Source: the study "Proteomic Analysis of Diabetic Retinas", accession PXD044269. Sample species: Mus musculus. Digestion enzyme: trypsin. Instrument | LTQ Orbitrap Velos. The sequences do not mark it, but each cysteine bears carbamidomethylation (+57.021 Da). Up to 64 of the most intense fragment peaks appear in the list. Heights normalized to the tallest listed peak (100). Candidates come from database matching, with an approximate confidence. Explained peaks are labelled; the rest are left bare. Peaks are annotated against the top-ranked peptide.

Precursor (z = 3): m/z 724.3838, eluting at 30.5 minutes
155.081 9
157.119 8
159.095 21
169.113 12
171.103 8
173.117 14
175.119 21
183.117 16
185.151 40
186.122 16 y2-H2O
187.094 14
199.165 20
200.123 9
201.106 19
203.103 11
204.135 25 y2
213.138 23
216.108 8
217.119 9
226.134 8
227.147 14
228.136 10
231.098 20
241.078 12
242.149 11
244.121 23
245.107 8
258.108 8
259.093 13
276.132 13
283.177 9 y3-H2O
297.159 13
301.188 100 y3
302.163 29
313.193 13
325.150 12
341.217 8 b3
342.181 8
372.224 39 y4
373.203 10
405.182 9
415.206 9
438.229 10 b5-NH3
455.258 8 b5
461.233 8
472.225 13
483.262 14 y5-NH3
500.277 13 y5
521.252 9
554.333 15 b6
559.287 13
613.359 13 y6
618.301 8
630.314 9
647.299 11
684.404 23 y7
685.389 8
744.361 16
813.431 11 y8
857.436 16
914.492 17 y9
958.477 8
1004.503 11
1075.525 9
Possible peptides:
  LVQGGVFQEEAVTEALQAPGK, probability 99%
Modified residues: none
Calculated mass: 2170.1270 Da
Mass error: +1.2 ppm
Matched intensity: 33%
Backbone bonds with an ion: 11 of 20
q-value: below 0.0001
Protein match: 5-oxoprolinase (Oplah, Q8K010)
Residues: 886-906